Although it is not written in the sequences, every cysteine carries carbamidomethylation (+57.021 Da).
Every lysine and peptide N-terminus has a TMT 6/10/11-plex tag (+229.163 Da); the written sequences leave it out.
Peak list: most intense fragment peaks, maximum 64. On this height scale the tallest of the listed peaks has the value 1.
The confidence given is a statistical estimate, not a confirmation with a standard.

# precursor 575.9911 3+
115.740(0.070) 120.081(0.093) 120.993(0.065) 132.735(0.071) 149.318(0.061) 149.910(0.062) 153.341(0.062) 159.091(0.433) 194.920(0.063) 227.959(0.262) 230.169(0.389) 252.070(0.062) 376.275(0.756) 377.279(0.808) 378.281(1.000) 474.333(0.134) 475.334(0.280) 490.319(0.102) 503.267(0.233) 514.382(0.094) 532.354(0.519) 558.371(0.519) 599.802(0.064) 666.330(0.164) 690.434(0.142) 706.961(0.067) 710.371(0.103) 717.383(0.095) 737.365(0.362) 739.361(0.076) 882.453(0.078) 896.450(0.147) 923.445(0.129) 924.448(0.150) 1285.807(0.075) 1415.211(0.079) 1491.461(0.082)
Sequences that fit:
- TGDYAWIISNK	near certain
Theoretical neutral mass: 1724.9503 Da
Matched intensity: 36%
Cleavages seen: 7 of 10
Protein: Probable ribosome production factor 1 (CG6712, Q9VKB4)
Protein positions: 372-382
Precursor neutral mass: 1724.951 Da
Order not fixed by the main ion series: T1-D3, I8-S9
Fragment matches: 376.275: y1; 490.319: y2; 690.434: y4; 503.267: b3; 666.330: b4; 737.365: b5; 923.445: b6; 159.091: imm W; 230.169: whole tag; 924.448: b6 13C

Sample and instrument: This sample is of Drosophila melanogaster origin. Experimental condition: material: embryos; time: 18-24 h after egg laying; extract: anti-HA immunoprecipitation; mixed conditions: BRWD3-HA IP and Oregon-R control IP, 3 replicates each. The enzyme used for digestion was trypsin. Fragmentation was carried out by HCD, with Orbitrap Fusion as the instrument.